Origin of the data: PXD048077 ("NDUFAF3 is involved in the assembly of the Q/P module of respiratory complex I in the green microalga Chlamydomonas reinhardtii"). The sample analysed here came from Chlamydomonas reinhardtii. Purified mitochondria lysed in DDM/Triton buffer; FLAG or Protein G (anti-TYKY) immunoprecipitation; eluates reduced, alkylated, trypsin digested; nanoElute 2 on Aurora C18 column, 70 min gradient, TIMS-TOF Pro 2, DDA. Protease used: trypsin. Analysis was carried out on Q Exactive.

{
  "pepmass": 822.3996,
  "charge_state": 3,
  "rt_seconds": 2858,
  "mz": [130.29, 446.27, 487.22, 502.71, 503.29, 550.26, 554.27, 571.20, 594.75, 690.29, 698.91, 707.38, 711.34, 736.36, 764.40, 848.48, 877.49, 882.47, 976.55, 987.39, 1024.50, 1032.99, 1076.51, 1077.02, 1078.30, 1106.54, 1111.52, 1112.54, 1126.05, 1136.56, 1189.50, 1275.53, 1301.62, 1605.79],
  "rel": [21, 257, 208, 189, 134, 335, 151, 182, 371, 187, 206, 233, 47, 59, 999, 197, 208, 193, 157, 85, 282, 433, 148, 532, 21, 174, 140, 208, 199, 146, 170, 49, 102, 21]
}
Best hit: [Acetyl]-TAVSPAEREQMC[Carbamidomethyl]SVLGGFGADLK - very likely
Calculated mass: 2464.1726 Da | Precursor error: +1.8 ppm | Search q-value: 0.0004 | Taxon: Chlamydomonas reinhardtii | Neutral mass: 2464.177 Da | Order not shown by the fragments: T1-A2, P5-Q10, M11-S13, G17-F18, A20-K23
What each peak is:
y4 446.27
y5 503.29
y7 707.38
y8 764.40
y9 877.49
y10 976.55
y19-NH3 2+ 1024.50
y19 2+ 1032.99
y20 2+ 1076.51
b10 1111.52
y21 2+ 1126.05